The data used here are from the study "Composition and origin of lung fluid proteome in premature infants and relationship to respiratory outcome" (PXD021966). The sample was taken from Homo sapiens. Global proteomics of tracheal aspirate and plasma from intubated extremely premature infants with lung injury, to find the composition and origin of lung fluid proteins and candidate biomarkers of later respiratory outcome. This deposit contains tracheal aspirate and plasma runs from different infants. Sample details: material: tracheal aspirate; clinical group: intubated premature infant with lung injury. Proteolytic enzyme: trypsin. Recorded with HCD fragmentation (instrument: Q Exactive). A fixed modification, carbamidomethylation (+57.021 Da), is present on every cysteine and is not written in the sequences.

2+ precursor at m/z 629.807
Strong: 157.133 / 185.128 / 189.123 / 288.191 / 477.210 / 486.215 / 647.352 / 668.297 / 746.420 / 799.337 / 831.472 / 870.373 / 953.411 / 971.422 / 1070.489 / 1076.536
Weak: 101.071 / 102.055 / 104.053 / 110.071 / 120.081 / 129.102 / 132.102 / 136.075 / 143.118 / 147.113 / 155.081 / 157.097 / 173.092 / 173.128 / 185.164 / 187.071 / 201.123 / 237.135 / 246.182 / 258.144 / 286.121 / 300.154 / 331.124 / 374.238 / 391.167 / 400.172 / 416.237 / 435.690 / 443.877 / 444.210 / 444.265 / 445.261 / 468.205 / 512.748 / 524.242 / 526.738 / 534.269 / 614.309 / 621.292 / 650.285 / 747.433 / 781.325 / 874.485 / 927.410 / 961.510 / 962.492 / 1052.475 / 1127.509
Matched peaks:
* 102.055 = E immonium
* 104.053 = M immonium
* 110.071 = H immonium
* 129.102 = int VG-28
* 132.102 = y1
* 155.081 = int AT-18
* 157.097 = int VG
* 173.092 = int AT
* 173.128 = int TV-28
* 187.071 = int EG
* 189.123 = y2
* 201.123 = int TV
* 237.135 = b2
* 258.144 = int VGT
* 288.191 = y3
* 391.167 = b8-18^2
* 400.172 = b8^2
* 435.690 = b9^2
* 477.210 = b10-18^2
* 486.215 = b10^2
* 524.242 = b5
* 526.738 = b11-18^2
* 621.292 = precursor-17^2
* 650.285 = b7-18
* 668.297 = b7
* 781.325 = b8-18
* 799.337 = b8
* 870.373 = b9
* 953.411 = b10-18
* 971.422 = b10
* 1052.475 = b11-18
* 1070.489 = b11
* 1127.509 = b12
Candidates:
1. HVGTEGSMATVGL (0.99)
Modified residues: none
Chemical formula: C52H87N15O19S
Calculated monoisotopic mass: 1257.6023 Da
Backbone bonds with an ion: 8 of 12
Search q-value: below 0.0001
Observed mass: 1257.599 Da
Cleavage: one end was not made by the enzyme
Residues whose order the peaks leave open: H1-V2, G3-E5, G6-S7